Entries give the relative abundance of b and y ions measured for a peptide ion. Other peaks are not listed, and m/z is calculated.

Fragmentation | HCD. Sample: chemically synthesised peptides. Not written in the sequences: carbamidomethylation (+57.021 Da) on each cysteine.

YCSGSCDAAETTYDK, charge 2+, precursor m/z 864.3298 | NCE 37
147.113 370 y1
262.140 829 y2
324.101 689 b2
411.133 70 b3
425.203 759 y3
468.155 30 b4
526.251 759 y4
627.298 999 y5
756.341 460 y6
827.378 529 y7
898.415 440 y8
1013.442 280 y9
1173.473 170 y10
1260.505 130 y11
1317.526 230 y12
1404.558 260 y13

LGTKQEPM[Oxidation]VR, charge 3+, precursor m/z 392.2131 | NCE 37
171.113 175 b2
175.119 699 y1
259.641 225 y4(2+)
274.187 400 y2
421.223 175 y3
452.239 100 y7(2+)
518.276 999 y4
528.314 75 b5
531.274 25 y9(2+)
647.318 400 y5
657.357 25 b6
775.377 450 y6
903.472 50 y7

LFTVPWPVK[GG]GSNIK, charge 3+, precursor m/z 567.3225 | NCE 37
147.113 130 y1
260.197 30 y2
261.160 170 b2
362.207 80 b3
374.240 20 y3
461.272 60 y4
478.780 320 y8(2+)
518.293 220 y5
571.819 70 y9(2+)
620.348 130 b10(2+)
760.431 280 y6
859.500 130 y7
956.552 999 y8
1142.632 80 y9
1239.688 100 b10

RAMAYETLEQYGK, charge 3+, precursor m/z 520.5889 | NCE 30
147.113 80 y1
204.134 250 y2
228.146 50 b2
359.186 140 b3
367.198 370 y3
412.192 20 b7(2+)
419.719 20 y7(2+)
430.223 999 b4
495.256 220 y4
593.286 889 b5
624.299 879 y5
722.329 659 b6
737.383 450 y6
823.377 340 b7
838.430 470 y7
936.461 50 b8
967.473 80 y8

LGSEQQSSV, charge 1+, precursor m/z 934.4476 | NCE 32
171.113 220 b2
205.118 260 y2
258.145 360 b3
387.187 470 b4
420.209 350 y4
515.246 999 b5
643.305 759 b6
730.337 370 b7
817.369 250 b8

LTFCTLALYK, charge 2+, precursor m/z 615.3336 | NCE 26
147.113 190 y1
215.139 529 b2
310.176 160 y2
362.207 20 b3
423.260 90 y3
434.733 50 y7(2+)
494.297 120 y4
508.268 420 y8(2+)
522.238 50 b4
558.792 110 y9(2+)
607.381 170 y5
708.429 589 y6
807.407 20 b7
868.460 899 y7
1015.528 999 y8
1083.554 20 b9
1116.576 290 y9

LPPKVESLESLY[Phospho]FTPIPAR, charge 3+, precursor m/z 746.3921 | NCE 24
175.119 40 y1
211.144 140 b2
277.176 120 y5(2+)
327.700 30 y6(2+)
343.209 380 y3
540.800 120 b10(2+)
553.346 999 y5
579.291 210 y9(2+)
597.342 150 b11(2+)
622.807 150 y10(2+)
654.393 310 y6
664.403 30 b6
718.857 490 b12(2+)
792.391 220 b13(2+)
801.462 400 y7
842.915 250 b14(2+)
864.519 40 b8
891.442 30 b15(2+)
993.562 170 b9
1014.016 539 y17(2+)
1044.491 360 y8
1062.542 50 y18(2+)
1080.594 140 b10
1193.678 40 b11
1244.608 40 y10
1684.823 40 b14

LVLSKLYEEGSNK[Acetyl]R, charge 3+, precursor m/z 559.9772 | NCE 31
175.119 80 y1
213.160 519 b2
326.244 20 b3
345.224 50 y2
459.267 80 y3
541.371 40 b5
546.299 150 y4
603.321 569 y5
633.328 360 y10(2+)
654.455 20 b6
676.844 400 y11(2+)
732.363 470 y6
733.386 999 y12(2+)
782.920 180 y13(2+)
861.406 509 y7
1024.469 909 y8
1137.553 480 y9
1265.648 30 y10
1352.680 20 y11

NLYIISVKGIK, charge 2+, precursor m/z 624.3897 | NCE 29
147.113 80 y1
228.134 529 b2
260.197 20 y2
317.218 80 y3
372.753 20 y7(2+)
391.198 699 b3
429.295 30 y8(2+)
445.313 90 y4
504.282 140 b4
510.826 300 y9(2+)
544.382 70 y5
567.368 100 y10(2+)
617.366 20 b5
631.414 400 y6
744.498 819 y7
857.582 819 y8
988.583 30 b9
1020.645 999 y9
1101.667 30 b10

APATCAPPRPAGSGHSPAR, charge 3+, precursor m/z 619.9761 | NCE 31
169.097 420 b2
175.119 70 y1
240.134 120 b3
341.182 80 b4
343.209 50 y3
430.241 50 y4
501.213 60 b5
546.786 50 y11(2+)
572.250 40 b6
595.313 40 y12(2+)
643.839 999 y13(2+)
679.358 490 y14(2+)
759.373 599 y15(2+)
809.897 779 y16(2+)
845.416 899 y17(2+)
893.942 120 y18(2+)
936.465 100 y10

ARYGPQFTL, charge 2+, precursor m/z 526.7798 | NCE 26
132.102 240 y1
228.146 100 b2
233.150 819 y2
273.145 20 b5(2+)
337.174 220 b6(2+)
380.218 100 y3
391.209 30 b3
410.709 450 b7(2+)
448.230 110 b4
461.233 759 b8(2+)
545.283 30 b5
605.329 40 y5
673.342 999 b6
820.410 969 b7
825.414 30 y7
921.458 280 b8

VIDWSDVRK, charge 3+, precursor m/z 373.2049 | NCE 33
147.113 90 y1
201.645 50 y3(2+)
213.160 50 b2
302.674 30 y5(2+)
303.214 80 y2
328.187 10 b3
395.714 60 y6(2+)
402.282 999 y3
453.227 70 y7(2+)
517.309 210 y4
604.341 869 y5
790.421 260 y6
905.448 260 y7

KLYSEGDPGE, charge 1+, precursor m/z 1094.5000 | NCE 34
205.082 20 y2
242.186 40 b2
302.135 659 y3
405.250 190 b3
417.162 50 y4
474.183 10 y5
492.282 80 b4
603.226 10 y6
621.324 140 b5
678.346 80 b6
690.258 40 y7
793.373 999 b7
853.321 30 y8
890.425 10 b8
947.447 30 b9